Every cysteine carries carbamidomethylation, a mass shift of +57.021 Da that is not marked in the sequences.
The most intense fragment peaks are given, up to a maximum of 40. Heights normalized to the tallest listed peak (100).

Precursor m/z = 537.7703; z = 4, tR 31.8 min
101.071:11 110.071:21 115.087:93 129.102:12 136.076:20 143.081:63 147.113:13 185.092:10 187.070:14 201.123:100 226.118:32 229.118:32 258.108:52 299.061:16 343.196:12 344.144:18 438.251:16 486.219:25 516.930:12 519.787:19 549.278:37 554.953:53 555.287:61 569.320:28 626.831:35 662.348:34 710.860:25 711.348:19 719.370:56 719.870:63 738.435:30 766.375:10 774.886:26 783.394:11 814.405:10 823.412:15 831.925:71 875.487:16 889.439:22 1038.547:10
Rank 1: AADIDPQNADVYHHRGQLK
Chance of being right: 0.99
Not ruled out: none close
Mods: none; Chemical formula: C92H142N30O30; Monoisotopic mass: 2147.0508 Da; Explained intensity: 89%; From protein: Mitochondrial import receptor subunit TOM70 (TOMM70, O94826); Protein's organism: Homo sapiens; Neutral mass: 2147.052 Da
Matched peaks:
mz,ion
147.113,y1
738.435,y6
875.487,y7
438.251,y7++
519.787,y8++
569.320,y9++
626.831,y10++
662.348,y11++
719.370,y12++
783.394,y13++
831.925,y14++
554.953,y14+++
889.439,y15++
143.081,b2
258.108,b3
486.219,b5
129.102,y1-H2O
710.860,y12-NH3++
774.886,y13-NH3++
823.412,y14-NH3++
115.087,a2
187.070,int(AD)
201.123,int(DI-CO)
226.118,int(PQ)
229.118,int(DI)
344.144,int(DID)
101.071,imm(Q)
110.071,imm(H)
136.076,imm(Y)
555.287,y14+++ isotope
719.870,y12++ isotope

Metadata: Organism(s): Homo sapiens. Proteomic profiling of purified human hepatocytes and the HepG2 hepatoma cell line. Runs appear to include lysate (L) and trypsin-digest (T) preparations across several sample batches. Fragmentation was done with HCD.